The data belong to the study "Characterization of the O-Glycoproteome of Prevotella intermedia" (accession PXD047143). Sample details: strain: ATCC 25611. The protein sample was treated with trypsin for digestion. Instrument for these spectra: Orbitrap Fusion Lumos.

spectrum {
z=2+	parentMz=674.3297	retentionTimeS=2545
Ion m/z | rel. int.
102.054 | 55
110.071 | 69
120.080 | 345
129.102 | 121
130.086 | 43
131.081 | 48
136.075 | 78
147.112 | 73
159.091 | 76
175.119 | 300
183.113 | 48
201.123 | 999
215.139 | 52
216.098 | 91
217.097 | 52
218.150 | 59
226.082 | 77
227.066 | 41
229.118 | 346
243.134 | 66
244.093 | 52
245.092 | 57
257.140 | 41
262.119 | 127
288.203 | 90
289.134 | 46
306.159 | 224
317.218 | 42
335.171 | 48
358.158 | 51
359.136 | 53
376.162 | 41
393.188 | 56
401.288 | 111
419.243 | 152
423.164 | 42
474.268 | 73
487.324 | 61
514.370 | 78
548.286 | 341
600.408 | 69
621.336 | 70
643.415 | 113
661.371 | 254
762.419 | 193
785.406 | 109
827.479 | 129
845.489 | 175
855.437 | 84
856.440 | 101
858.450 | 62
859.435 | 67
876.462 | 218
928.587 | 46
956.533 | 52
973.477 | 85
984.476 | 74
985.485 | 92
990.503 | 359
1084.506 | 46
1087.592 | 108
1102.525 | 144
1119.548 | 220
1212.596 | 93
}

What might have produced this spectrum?
1) DLENNTIEIMR	99%

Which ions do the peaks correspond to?
201.123	a2
990.503	y8
229.118	b2
548.286	y4
175.119	y1
661.371	y5
306.159	y2
1119.548	y9
876.462	y7
762.419	y6
419.243	y3
1102.525	y9-17
216.098	int(NT)
973.477	y8-17
226.082	int(EN-18)
859.435	y7-17
243.134	int(LE)
858.450	y7-18
102.054	E immonium
215.139	int(TI)
244.093	int(EN)
358.158	b3
289.134	y2-17
Probably mixed in: NGTM[Oxidation]NTILGLVAK/2 at m/z 674.37, with y1 147.112, y2 218.150, y3 317.218, y5 487.324, y6 600.408, y9 928.587